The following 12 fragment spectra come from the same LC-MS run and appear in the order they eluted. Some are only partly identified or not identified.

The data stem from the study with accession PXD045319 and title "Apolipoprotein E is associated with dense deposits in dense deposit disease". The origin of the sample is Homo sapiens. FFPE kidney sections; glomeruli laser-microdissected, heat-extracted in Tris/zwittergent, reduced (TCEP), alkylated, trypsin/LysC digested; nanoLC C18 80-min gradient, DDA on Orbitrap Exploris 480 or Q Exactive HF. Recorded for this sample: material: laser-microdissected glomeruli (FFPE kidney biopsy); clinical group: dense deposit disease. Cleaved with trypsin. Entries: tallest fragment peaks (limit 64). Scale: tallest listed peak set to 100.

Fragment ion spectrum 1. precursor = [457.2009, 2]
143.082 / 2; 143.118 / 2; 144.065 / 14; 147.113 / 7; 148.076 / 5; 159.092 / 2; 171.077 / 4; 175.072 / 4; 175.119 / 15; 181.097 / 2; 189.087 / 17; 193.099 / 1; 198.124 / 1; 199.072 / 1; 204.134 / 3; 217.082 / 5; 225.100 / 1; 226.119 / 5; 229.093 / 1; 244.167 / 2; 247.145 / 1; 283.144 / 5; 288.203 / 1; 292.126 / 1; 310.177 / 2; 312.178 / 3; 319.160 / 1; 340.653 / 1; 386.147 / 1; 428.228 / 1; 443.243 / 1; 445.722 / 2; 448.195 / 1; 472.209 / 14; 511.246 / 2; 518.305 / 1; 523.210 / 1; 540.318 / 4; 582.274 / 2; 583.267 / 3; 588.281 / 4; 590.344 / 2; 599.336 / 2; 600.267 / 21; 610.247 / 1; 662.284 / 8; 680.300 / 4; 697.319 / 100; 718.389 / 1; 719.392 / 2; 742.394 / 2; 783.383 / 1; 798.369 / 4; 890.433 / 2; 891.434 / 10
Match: DTPQC[Carbamidomethyl]HR (confidence 99%)
Chemical formula: C35H56N14O13S | Protein: Laminin subunit beta-2 (LAMB2, P55268) | Organism: Homo sapiens | Neutral mass: 912.387 Da
Identified fragments: 175.119 = y1 | 312.178 = y2 | 472.209 = y3 | 600.267 = y4 | 697.319 = y5 | 798.369 = y6 | 217.082 = b2 | 292.126 = y4-NH3++ | 680.300 = y5-NH3 | 340.653 = y5-NH3++ | 199.072 = b2-H2O | 189.087 = a2 | 448.195 = parent-H2O++ | 198.124 = int(PQ-CO) | 226.119 = int(PQ) | 386.147 = int(PQC[Carbamidomethyl]) | 523.210 = int(PQC[Carbamidomethyl]H)

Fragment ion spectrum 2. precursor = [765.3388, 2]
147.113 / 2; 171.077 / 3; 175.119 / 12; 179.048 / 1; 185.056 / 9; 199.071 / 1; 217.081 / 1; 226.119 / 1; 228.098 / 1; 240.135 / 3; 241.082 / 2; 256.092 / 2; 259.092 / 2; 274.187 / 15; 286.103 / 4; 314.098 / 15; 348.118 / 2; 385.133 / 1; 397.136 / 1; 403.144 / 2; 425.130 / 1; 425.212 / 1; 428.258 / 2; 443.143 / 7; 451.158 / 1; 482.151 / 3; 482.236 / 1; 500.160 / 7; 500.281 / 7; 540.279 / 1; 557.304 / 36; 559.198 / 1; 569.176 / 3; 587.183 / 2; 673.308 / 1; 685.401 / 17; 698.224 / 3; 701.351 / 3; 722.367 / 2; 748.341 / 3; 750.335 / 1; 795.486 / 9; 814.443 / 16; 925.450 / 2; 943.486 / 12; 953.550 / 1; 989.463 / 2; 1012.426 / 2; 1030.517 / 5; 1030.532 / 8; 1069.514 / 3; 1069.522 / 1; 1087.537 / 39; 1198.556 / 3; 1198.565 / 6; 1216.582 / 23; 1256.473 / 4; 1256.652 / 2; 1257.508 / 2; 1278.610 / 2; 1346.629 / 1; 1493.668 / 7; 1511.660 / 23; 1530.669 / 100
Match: SN[Ammonia-loss]EEGSEEKGPEVR (confidence 75%)
Neutral mass: 1528.663 Da
Identified fragments: 175.119 = y1 | 274.187 = y2 | 500.281 = y4 | 557.304 = y5 | 685.401 = y6 | 814.443 = y7 | 943.486 = y8 | 1030.517 = y9 | 1087.537 = y10 | 1216.582 = y11 | 673.308 = y12++ | 185.056 = b2 | 314.098 = b3 | 443.143 = b4 | 500.160 = b5 | 540.279 = y5-NH3 | 1069.522 = y10-H2O | 1198.565 = y11-H2O | 425.130 = b4-H2O | 482.151 = b5-H2O | 698.224 = b7-H2O | 286.103 = a3 | 199.071 = int(SE-H2O) | 217.081 = int(SE) | 241.082 = int(EE-H2O) | 259.092 = int(EE) | 403.144 = int(EEGS)

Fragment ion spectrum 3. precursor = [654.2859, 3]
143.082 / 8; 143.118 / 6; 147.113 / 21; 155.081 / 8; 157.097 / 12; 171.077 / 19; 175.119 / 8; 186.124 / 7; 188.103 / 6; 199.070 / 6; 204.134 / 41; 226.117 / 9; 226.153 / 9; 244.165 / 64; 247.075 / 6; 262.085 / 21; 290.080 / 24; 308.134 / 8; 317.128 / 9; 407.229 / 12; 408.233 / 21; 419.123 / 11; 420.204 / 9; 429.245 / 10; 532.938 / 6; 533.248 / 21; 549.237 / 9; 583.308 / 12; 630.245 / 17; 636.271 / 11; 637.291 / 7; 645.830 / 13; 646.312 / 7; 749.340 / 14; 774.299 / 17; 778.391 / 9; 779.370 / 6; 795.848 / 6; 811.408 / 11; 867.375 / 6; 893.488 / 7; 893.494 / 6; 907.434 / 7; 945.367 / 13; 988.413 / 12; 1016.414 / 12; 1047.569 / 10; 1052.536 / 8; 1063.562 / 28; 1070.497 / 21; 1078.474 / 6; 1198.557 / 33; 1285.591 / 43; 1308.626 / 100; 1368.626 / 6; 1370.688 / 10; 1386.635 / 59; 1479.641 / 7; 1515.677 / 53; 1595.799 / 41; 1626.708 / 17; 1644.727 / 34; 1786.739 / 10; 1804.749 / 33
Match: GVC[Carbamidomethyl]EETSGAYEK[Methyl]TDTDGK (confidence 90%)
Chemical formula: C79H125N21O35S | Protein: Protein AMBP (AMBP, P02760) | Organism: Homo sapiens | Neutral mass: 1959.836 Da
Identified fragments: 147.113 = y1 | 204.134 = y2 | 420.204 = y4 | 778.391 = y7 | 907.434 = y8 | 1070.497 = y9 | 1198.557 = y11 | 1285.591 = y12 | 1386.635 = y13 | 1515.677 = y14 | 1644.727 = y15 | 1804.749 = y16 | 157.097 = b2 | 317.128 = b3 | 186.124 = y2-H2O | 1368.626 = y13-H2O | 749.340 = y14-H2O++ | 1626.708 = y15-H2O | 1786.739 = y16-H2O | 419.123 = int(C[Carbamidomethyl]EE)

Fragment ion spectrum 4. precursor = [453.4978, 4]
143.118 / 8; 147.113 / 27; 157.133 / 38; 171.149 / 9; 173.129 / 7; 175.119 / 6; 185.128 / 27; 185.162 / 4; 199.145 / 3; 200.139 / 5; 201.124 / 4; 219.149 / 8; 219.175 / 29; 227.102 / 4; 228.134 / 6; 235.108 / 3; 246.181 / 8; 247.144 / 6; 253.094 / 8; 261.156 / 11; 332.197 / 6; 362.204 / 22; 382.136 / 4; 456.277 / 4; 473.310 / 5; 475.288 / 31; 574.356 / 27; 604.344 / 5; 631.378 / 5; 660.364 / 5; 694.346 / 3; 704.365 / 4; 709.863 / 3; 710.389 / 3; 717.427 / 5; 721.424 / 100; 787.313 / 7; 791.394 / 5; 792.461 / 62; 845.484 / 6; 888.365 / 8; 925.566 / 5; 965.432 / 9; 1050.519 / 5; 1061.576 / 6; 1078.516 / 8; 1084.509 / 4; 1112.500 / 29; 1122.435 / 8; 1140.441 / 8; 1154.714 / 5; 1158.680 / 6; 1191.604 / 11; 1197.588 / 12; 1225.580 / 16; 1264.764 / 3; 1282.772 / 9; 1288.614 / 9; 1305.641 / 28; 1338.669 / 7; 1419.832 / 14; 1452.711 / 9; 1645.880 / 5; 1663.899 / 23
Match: FDEHQSK[Methyl]PEILNLVK (confidence 85%)
Chemical formula: C82H131N21O25 | Protein: Collagen alpha-3(VI) chain (COL6A3, P12111) | Organism: Homo sapiens | Neutral mass: 1809.962 Da
Identified fragments: 147.113 = y1 | 246.181 = y2 | 473.310 = y4 | 925.566 = y8 | 1154.714 = y10 | 1282.772 = y11 | 1419.832 = y12 | 1663.899 = y14 | 1112.500 = b9 | 1225.580 = b10 | 1338.669 = b11 | 1452.711 = b12 | 456.277 = y4-NH3 | 1264.764 = y11-H2O | 1645.880 = y14-H2O | 235.108 = a2 | 1084.509 = a9 | 1197.588 = a10 | 382.136 = int(DEH)

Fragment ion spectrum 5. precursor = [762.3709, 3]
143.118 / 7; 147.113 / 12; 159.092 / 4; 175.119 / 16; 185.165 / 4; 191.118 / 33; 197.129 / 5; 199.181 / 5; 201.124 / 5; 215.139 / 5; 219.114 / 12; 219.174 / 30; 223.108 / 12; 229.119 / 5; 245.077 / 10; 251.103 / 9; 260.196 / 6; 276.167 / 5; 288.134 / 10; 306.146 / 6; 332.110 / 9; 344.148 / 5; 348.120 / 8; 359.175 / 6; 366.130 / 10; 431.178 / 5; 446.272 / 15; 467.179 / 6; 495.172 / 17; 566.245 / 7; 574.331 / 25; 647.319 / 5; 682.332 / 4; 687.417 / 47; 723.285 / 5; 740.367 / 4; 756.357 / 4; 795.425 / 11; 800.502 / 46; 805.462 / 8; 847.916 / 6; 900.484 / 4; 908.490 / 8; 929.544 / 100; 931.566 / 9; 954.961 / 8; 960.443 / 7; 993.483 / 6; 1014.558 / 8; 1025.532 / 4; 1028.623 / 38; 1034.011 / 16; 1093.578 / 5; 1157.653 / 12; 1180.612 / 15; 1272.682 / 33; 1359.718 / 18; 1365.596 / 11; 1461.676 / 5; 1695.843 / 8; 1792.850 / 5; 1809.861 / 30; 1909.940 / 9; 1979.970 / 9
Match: AFSAVDTDGNGTINAQELGAALK + a sodium ion in place of a proton (+21.982 Da) (site open) (confidence 40%)
Neutral mass: 2284.091 Da
Identified fragments: 147.113 = y1 | 260.196 = y2 | 1014.558 = y10 | 847.916 = y17++ | 1809.861 = y18 | 954.961 = y19++ | 1979.970 = y20 | 1034.011 = y21++ | 219.114 = b2 | 306.146 = b3 | 1792.850 = y18-NH3 | 288.134 = b3-H2O | 359.175 = b4-H2O | 191.118 = a2 | 756.357 = parent-H2O+++

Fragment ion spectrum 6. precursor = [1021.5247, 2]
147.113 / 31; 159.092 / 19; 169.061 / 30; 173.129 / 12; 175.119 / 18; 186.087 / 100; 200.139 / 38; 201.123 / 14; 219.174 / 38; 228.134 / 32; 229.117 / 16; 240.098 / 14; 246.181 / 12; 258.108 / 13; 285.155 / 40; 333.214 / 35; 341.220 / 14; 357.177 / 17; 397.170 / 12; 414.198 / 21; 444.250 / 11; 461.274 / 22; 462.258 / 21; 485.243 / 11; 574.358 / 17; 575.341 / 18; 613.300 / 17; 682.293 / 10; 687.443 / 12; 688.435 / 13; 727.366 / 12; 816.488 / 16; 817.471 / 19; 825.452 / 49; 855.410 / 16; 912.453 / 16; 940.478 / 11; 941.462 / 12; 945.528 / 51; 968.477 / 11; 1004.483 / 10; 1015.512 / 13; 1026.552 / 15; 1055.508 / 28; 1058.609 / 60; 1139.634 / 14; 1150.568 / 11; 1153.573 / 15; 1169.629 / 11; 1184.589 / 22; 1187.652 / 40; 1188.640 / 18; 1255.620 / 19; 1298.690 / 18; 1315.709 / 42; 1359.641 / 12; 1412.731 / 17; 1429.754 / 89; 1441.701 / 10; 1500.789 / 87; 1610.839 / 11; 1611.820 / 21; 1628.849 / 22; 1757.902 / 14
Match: GQVEQANQELQ[Deamidated]ELIQSVK (confidence 55%); or GQVEQANQELQELIQ[Deamidated]SVK (confidence 40%)
Protein: Laminin subunit beta-2 (LAMB2, P55268) | Organism: Homo sapiens | Neutral mass: 2041.035 Da
Identified fragments under the best match: 147.113 = y1 | 246.181 = y2 | 333.214 = y3 | 461.274 = y4 | 574.358 = y5 | 687.443 = y6 | 816.488 = y7 | 945.528 = y8 | 1058.609 = y9 | 1187.652 = y10 | 1315.709 = y11 | 1429.754 = y12 | 1500.789 = y13 | 1628.849 = y14 | 1757.902 = y15 | 186.087 = b2 | 285.155 = b3 | 414.198 = b4 | 613.300 = b6 | 444.250 = y4-NH3 | 1169.629 = y10-H2O | 1298.690 = y11-NH3 | 1412.731 = y12-NH3 | 1610.839 = y14-H2O | 1611.820 = y14-NH3 | 169.061 = b2-NH3 | 397.170 = b4-NH3 | 200.139 = int(QV-CO) | 201.123 = int(VE-CO) | 228.134 = int(QV) | 229.117 = int(VE) | 240.098 = int(EQ-H2O) | 258.108 = int(EQ) | 357.177 = int(QVE)

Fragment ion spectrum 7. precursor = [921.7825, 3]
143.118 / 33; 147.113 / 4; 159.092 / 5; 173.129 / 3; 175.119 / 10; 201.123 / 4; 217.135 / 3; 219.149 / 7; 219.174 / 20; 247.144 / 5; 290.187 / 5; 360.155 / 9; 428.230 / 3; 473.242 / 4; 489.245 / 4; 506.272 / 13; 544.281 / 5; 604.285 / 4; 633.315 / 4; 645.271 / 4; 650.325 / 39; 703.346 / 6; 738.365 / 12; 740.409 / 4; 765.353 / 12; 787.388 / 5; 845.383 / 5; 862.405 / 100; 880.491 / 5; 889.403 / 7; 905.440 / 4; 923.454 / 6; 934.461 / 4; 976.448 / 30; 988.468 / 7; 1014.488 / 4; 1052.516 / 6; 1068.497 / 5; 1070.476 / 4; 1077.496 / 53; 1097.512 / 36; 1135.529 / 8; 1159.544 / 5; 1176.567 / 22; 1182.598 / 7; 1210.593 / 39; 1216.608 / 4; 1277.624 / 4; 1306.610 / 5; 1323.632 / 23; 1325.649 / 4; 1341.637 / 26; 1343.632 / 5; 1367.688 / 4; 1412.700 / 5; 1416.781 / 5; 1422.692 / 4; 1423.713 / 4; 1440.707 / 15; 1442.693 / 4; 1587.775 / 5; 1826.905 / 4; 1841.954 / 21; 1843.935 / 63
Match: YFK[Methyl]PGMPFDLMVFVTNPDGSPAYR (confidence 80%)
Neutral mass: 2762.326 Da
Identified fragments: 175.119 = y1 | 506.272 = y4 | 650.325 = y6 | 765.353 = y7 | 862.405 = y8 | 976.448 = y9 | 1077.496 = y10 | 1176.567 = y11 | 1323.632 = y12 | 1422.692 = y13 | 738.365 = b6 | 1097.512 = b9 | 1210.593 = b10 | 1341.637 = b11 | 1440.707 = b12 | 1587.775 = b13 | 489.245 = y4-NH3 | 845.383 = y8-NH3 | 1159.544 = y11-NH3 | 1306.610 = y12-NH3 | 703.346 = y13-NH3++ | 1182.598 = a10 | 173.129 = int(VT-CO) | 201.123 = int(VT) | 219.149 = int(VF-CO) | 247.144 = int(VF) | 290.187 = int(FK[Methyl]) | 360.155 = int(PFD) | 428.230 = int(K[Methyl]PGM) | 473.242 = int(PFDL) | 645.271 = int(PGMPFD)

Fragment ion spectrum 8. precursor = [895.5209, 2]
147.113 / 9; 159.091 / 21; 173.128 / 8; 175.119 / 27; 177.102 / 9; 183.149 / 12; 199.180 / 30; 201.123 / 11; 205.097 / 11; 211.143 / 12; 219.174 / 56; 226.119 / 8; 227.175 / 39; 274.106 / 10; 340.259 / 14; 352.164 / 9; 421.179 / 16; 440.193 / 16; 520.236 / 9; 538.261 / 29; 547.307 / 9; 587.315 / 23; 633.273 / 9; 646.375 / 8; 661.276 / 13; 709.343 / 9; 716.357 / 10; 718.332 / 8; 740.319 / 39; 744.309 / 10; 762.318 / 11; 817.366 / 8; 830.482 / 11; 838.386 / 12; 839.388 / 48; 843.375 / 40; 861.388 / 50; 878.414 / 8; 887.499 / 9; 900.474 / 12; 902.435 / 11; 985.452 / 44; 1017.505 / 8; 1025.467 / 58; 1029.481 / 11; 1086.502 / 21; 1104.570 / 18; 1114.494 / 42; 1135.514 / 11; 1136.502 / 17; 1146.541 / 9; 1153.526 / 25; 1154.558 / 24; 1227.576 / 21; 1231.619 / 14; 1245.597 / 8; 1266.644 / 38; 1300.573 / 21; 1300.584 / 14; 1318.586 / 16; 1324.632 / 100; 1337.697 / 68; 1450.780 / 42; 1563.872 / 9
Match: LIILAN[Ammonia-loss]GGPQALVQIMR (confidence 45%); or LIILANGGPQ[Ammonia-loss]ALVQIMR (confidence 25%)
Neutral mass: 1789.027 Da
Identified fragments under the best match: 175.119 = y1 | 547.307 = y4 | 646.375 = y5 | 830.482 = y7 | 1266.644 = y12 | 1337.697 = y13 | 1450.780 = y14 | 1563.872 = y15 | 227.175 = b2 | 340.259 = b3 | 199.180 = a2

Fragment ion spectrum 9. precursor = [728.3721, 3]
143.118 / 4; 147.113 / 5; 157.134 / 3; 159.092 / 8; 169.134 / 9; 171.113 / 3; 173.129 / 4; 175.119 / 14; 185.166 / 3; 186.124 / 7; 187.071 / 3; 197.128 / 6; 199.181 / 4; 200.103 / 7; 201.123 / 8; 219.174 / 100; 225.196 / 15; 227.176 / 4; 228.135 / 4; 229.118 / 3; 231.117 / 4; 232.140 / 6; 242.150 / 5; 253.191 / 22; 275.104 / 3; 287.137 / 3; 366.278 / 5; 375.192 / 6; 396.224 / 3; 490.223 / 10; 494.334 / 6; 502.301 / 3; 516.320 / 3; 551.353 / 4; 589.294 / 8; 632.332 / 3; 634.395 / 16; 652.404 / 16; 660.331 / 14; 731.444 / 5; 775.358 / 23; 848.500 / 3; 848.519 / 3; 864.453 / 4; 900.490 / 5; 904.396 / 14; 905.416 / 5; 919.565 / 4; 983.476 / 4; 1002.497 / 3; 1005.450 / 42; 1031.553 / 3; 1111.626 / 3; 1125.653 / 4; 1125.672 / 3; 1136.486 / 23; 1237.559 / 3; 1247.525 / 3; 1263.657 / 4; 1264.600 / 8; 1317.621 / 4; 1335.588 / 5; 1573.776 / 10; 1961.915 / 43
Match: [Delta:H(2)C(2)]-ILLQGTPVAQMTEDAVDAER (confidence 85%)
Protein: Complement C3 (C3, P01024) | Organism: Homo sapiens | Neutral mass: 2182.094 Da
Identified fragments: 175.119 = y1 | 375.192 = y3 | 490.223 = y4 | 589.294 = y5 | 660.331 = y6 | 775.358 = y7 | 904.396 = y8 | 1005.450 = y9 | 1136.486 = y10 | 1335.588 = y12 | 253.191 = b2 | 366.278 = b3 | 494.334 = b4 | 551.353 = b5 | 652.404 = b6 | 848.519 = b8 | 919.565 = b9 | 287.137 = y2-NH3 | 1247.525 = y11-NH3 | 634.395 = b6-H2O | 731.444 = b7-H2O | 225.196 = a2 | 143.118 = int(VA-CO) | 169.134 = int(PV-CO) | 171.113 = int(VA) | 187.071 = int(DA) | 197.128 = int(PV) | 199.181 = int(LL-CO) | 200.103 = int(AQ) | 227.176 = int(LL) | 242.150 = int(LQ) | 396.224 = int(PVAQ)

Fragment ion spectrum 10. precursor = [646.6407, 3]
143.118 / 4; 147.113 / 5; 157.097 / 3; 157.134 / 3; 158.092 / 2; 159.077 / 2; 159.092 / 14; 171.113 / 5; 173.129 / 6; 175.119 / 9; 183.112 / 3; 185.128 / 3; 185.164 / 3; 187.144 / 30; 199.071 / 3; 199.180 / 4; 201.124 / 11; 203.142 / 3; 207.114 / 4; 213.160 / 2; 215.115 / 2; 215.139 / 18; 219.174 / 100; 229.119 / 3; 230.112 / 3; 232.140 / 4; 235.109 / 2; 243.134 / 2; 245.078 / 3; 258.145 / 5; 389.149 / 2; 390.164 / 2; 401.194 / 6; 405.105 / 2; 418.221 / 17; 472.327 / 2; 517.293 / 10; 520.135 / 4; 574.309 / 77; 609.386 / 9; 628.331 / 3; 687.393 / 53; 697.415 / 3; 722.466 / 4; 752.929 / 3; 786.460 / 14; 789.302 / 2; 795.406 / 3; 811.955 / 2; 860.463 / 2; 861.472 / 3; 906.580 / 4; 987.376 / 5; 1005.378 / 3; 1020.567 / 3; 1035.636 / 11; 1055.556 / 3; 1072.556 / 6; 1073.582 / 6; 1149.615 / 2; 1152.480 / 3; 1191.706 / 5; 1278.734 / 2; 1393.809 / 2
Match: GVN[Deamidated]EC[Carbamidomethyl]DIESFVLGVWGR (confidence 95%)
Chemical formula: C85H128N22O28S | Protein: Tubulointerstitial nephritis antigen-like (TINAGL1, Q9GZM7) | Organism: Homo sapiens | Neutral mass: 1936.900 Da
Identified fragments: 175.119 = y1 | 232.140 = y2 | 418.221 = y3 | 517.293 = y4 | 574.309 = y5 | 687.393 = y6 | 786.460 = y7 | 1020.567 = y9 | 1149.615 = y10 | 157.097 = b2 | 789.302 = b7 | 1005.378 = b9 | 158.092 = y1-NH3 | 215.115 = y2-NH3 | 401.194 = y3-NH3 | 987.376 = b9-H2O | 143.118 = int(LG-CO) | 171.113 = int(LG) | 185.164 = int(VL-CO) | 201.124 = int(DI-CO) | 207.114 = int(SF-CO) | 213.160 = int(VL) | 215.139 = int(IE-CO) | 229.119 = int(DI) | 235.109 = int(SF) | 243.134 = int(IE) | 245.078 = int(N[Deamidated]E) | 389.149 = int(C[Carbamidomethyl]DI) | 405.105 = int(N[Deamidated]EC[Carbamidomethyl]) | 520.135 = int(N[Deamidated]EC[Carbamidomethyl]D) | 159.092 = imm(W)

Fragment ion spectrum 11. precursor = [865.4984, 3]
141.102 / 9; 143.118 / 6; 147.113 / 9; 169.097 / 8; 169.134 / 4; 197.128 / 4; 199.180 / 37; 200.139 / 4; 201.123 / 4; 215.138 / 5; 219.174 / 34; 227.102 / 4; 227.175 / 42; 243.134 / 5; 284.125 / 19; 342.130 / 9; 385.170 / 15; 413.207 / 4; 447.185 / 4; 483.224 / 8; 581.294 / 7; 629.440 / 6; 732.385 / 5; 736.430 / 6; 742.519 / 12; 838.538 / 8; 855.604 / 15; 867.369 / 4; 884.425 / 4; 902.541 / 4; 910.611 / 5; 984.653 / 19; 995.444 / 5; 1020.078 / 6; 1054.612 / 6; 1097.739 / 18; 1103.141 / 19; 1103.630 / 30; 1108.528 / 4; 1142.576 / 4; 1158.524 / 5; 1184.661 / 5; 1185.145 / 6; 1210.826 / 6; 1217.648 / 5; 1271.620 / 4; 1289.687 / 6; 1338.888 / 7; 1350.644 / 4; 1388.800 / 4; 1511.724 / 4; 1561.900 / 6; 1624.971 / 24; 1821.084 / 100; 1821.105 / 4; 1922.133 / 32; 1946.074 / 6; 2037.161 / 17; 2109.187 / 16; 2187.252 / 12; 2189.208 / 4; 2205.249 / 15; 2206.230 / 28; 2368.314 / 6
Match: LLYPADTPVGNDQLLEILNK[Methyl]LIK (confidence 80%); or LLYPADTPVGNDQLLEILNKLIK[Methyl] (confidence 5%)
Protein: Periostin (POSTN, Q15063) | Organism: Homo sapiens | Neutral mass: 2593.473 Da
Identified fragments under the best match: 147.113 = y1 | 629.440 = y5 | 742.519 = y6 | 855.604 = y7 | 984.653 = y8 | 1097.739 = y9 | 1210.826 = y10 | 1338.888 = y11 | 1624.971 = y14 | 1821.084 = y16 | 1922.133 = y17 | 2037.161 = y18 | 1054.612 = y19++ | 2205.249 = y20 | 1103.141 = y20++ | 2368.314 = y21 | 1184.661 = y21++ | 227.175 = b2 | 902.541 = y16-NH3++ | 2187.252 = y20-H2O | 199.180 = a2 | 141.102 = int(PA-CO) | 169.097 = int(PA) | 169.134 = int(PV-CO) | 197.128 = int(PV) | 215.138 = int(LE-CO) | 243.134 = int(LE) | 284.125 = int(PAD) | 385.170 = int(PADT) | 413.207 = int(DTPV) | 447.185 = int(YPAD) | 483.224 = int(PVGND) | 581.294 = int(PADTPV)

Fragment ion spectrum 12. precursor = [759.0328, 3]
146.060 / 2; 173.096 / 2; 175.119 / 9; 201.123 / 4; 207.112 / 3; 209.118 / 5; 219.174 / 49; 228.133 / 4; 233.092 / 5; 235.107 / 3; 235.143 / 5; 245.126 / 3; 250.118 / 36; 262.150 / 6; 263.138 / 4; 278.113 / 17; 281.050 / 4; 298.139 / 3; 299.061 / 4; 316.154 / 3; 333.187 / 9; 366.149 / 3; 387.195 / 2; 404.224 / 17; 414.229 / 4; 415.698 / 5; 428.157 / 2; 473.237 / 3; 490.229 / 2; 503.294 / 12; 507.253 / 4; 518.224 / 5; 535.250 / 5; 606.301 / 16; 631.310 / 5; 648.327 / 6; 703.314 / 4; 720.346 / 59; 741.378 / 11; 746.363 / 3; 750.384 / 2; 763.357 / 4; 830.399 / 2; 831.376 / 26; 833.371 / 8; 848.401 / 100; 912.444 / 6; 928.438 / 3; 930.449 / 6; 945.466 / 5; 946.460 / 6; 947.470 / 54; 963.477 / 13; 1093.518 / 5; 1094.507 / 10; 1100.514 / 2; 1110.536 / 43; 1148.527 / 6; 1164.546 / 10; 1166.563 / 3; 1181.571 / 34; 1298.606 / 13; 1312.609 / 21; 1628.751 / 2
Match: NYSGLIDSLMAYVQNCVAASR (confidence 99%)
Chemical formula: C97H155N27O32S2 | Protein: Plakophilin-1 (PKP1, Q13835) | Organism: Homo sapiens | Neutral mass: 2274.077 Da
Identified fragments: 175.119 = y1 | 262.150 = y2 | 333.187 = y3 | 404.224 = y4 | 503.294 = y5 | 606.301 = y6 | 720.346 = y7 | 848.401 = y8 | 947.470 = y9 | 1110.536 = y10 | 1181.571 = y11 | 1312.609 = y12 | 278.113 = b2 | 535.250 = b5 | 648.327 = b6 | 763.357 = b7 | 963.477 = b9 | 1094.507 = b10 | 245.126 = y2-NH3 | 387.195 = y4-NH3 | 703.314 = y7-NH3 | 830.399 = y8-H2O | 831.376 = y8-NH3 | 415.698 = y8-H2O++ | 930.449 = y9-NH3 | 1164.546 = y11-NH3 | 518.224 = b5-NH3 | 631.310 = b6-NH3 | 833.371 = b8-NH3 | 945.466 = b9-H2O | 1148.527 = b11-NH3 | 250.118 = a2 | 507.253 = a5 | 201.123 = int(SL) | 207.112 = int(AY-CO) | 228.133 = int(VQ) | 235.107 = int(AY) | 235.143 = int(YV-CO) | 263.138 = int(YV) | 366.149 = int(MAY)